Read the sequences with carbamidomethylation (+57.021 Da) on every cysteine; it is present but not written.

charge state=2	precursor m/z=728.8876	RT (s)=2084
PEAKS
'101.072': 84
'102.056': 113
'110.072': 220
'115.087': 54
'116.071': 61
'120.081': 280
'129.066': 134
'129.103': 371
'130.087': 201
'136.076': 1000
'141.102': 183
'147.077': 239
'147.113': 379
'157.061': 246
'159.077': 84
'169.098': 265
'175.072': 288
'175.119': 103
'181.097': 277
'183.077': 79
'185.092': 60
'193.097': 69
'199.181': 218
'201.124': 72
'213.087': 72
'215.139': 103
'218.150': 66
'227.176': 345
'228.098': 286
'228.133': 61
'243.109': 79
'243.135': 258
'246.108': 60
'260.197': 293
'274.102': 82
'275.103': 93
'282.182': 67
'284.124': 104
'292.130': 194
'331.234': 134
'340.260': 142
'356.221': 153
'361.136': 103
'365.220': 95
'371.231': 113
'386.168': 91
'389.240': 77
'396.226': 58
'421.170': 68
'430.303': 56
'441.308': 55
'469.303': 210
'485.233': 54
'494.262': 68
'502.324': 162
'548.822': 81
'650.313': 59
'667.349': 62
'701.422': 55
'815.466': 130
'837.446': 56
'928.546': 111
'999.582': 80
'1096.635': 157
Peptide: SSADPALNQE[Methyl]VALK
P(correct): 0.85
Modified residues: methylation on E10
Monoisotopic mass: 1455.7569 Da
Precursor mass error: +2.6 ppm
Cleavages seen: 11 of 13
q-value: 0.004
From protein: Hypoxia-inducible factor 1-alpha (HIF1A, Q16665)
Taxon: Homo sapiens
Precursor neutral mass: 1455.761 Da
Residues the ladder does not order: Q9-E10
Interpreted peaks:
ion	m/z
y1	147.113
y1-H2O	129.103
y2	260.197
b2	175.072
b3-H2O	228.098
b2-H2O	157.061
a2	147.077
y1-NH3	130.087
y10	1096.635
y3	331.234
y7	815.466
y8	928.546
int. ADP	284.124
b4	361.136
int. NQE[Methyl]	386.168
Imm-Q	101.072
int. SAD	274.102
y10 2+	548.822
y9	999.582
int. PAL	282.182
b3	246.108
int. PALN	396.226
y4	430.303
y6	701.422
int. NQE[Methyl]V	485.233

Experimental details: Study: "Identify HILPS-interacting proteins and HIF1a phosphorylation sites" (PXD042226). Organism(s): Homo sapiens. Sample details: material: in vitro kinase reaction (recombinant GST-HIF1a); treatment: kinase: PLK1 T210D (active). Digestion of the proteins employed trypsin. Fragmentation was carried out by HCD, with Q Exactive as the instrument.